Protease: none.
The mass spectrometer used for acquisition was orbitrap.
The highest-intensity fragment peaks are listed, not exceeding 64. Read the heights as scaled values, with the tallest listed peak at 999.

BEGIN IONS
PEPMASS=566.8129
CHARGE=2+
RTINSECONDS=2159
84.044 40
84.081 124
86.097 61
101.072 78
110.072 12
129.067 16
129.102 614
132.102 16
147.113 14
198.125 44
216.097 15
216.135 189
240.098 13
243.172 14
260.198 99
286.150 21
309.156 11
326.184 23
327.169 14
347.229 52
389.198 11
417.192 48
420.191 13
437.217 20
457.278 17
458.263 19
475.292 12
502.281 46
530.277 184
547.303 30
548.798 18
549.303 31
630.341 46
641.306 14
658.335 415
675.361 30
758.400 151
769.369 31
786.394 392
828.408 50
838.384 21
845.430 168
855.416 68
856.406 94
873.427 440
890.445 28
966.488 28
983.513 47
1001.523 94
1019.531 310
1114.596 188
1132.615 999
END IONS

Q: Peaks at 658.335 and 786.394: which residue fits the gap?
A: Spacing 128.059 -> glutamine (Q), residue mass 128.059.

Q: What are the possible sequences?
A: REMLQQSKI
Confidence: almost certain

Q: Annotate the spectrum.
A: 84.044 (immonium E-H2O); 84.081 (immonium K-NH3); 86.097 (immonium L/I); 101.072 (immonium Q); 132.102 (y1); 243.172 (y2-NH3); 260.198 (y2); 286.150 (b2); 347.229 (y3); 389.198 (a3); 417.192 (b3); 437.217 (b7 2+); 457.278 (y4-H2O); 458.263 (y4-NH3); 475.292 (y4); 502.281 (a4); 530.277 (b4); 630.341 (a5); 641.306 (b5-NH3); 658.335 (b5); 758.400 (a6); 769.369 (b6-NH3); 786.394 (b6); 845.430 (a7); 855.416 (b7-H2O); 856.406 (b7-NH3); 873.427 (b7); 983.513 (b8-H2O); 1001.523 (b8); 1132.615 (precursor)

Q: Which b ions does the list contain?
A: b2, b3, b4, b5, b6, b7 and b8.